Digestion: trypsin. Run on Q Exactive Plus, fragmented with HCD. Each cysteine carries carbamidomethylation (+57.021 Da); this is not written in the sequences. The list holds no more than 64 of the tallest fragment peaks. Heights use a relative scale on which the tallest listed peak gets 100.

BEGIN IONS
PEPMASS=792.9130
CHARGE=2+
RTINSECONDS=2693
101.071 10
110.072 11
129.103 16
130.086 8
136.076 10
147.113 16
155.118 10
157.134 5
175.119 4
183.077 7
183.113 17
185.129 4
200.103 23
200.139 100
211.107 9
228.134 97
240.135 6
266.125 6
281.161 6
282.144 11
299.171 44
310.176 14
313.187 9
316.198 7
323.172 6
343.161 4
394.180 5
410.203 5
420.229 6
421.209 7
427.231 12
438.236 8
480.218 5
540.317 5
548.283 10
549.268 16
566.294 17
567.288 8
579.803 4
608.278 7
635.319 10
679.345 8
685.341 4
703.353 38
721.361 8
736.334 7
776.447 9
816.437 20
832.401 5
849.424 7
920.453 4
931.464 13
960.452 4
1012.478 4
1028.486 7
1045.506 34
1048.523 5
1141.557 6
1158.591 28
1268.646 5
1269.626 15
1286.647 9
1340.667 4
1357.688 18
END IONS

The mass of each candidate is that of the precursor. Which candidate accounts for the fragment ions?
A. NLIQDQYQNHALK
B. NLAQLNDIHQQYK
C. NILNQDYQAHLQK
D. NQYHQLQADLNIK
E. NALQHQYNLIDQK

It's B: NLAQLNDIHQQYK.

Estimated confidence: secure, 99%
Peak labels:
y_1 147.113
y_2 310.176
y_3 438.236
y_4 566.294
y_5 703.353
y_6 816.437
y_7 931.464
y_8 1045.506
y_9 1158.591
y_9++ 579.803
y_10 1286.647
y_11 1357.688
y_11++ 679.345
b_2 228.134
b_3 299.171
b_4 427.231
b_5 540.317
y_1-H2O 129.103
y_1-NH3 130.086
y_3-NH3 421.209
y_4-H2O 548.283
y_4-NH3 549.268
y_8-NH3 1028.486
y_9-NH3 1141.557
y_10-H2O 1268.646
y_10-NH3 1269.626
y_10-NH3++ 635.319
y_11-NH3 1340.667
b_2-NH3 211.107
b_3-H2O 281.161
b_3-NH3 282.144
b_4-NH3 410.203
a_2 200.139
internal LA-CO 157.134
internal LA 185.129
internal AQ 200.103
internal HQ 266.125
internal LAQ 313.187
internal LND 343.161
internal NDIH 480.218
immonium Q 101.071
immonium H 110.072
immonium Y 136.076